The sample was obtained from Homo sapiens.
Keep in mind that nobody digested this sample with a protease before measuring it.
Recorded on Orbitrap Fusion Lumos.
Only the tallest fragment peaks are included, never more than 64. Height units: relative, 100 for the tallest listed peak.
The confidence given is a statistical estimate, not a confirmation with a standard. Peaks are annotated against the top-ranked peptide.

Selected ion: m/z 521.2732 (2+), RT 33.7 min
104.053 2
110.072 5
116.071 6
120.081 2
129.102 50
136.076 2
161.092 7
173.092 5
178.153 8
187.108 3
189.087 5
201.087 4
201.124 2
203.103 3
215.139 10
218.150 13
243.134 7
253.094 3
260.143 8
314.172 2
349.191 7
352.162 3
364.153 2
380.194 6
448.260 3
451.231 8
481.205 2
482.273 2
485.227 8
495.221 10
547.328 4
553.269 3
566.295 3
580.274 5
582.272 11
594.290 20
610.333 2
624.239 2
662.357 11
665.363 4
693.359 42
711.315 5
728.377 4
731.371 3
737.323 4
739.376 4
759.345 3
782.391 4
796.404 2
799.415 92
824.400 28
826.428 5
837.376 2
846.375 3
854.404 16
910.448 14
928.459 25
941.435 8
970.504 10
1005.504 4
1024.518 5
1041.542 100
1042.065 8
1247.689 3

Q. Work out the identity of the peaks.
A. 104.053 -> immonium M, 110.072 -> immonium H, 201.124 -> y2-NH3, 215.139 -> a2, 218.150 -> y2, 243.134 -> b2, 253.094 -> internal HD, 260.143 -> internal MK, 314.172 -> internal DVV, 349.191 -> y3, 352.162 -> internal HDV, 380.194 -> b3, 448.260 -> y4, 451.231 -> internal HDVV, 481.205 -> internal EHDV, 495.221 -> b4, 547.328 -> y5, 566.295 -> a5, 594.290 -> b5, 662.357 -> y6, 665.363 -> a6, 693.359 -> b6, 782.391 -> y7-NH3, 796.404 -> a7, 799.415 -> y7, 824.400 -> b7, 910.448 -> y8-H2O, 928.459 -> y8, 1041.542 -> p

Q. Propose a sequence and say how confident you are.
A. IEHDVVMKA
Certainty: near certain
Other candidates: -

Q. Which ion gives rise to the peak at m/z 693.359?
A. m/z 693.359 is identified as b6, representing the first 6 residues (IEHDVV), charge 1+.

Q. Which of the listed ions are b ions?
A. b2, b3, b4, b5, b6 and b7.

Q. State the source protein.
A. Leydig cell tumor 10 kDa protein homolog (C19orf53, Q9UNZ5), residues 61 to 69.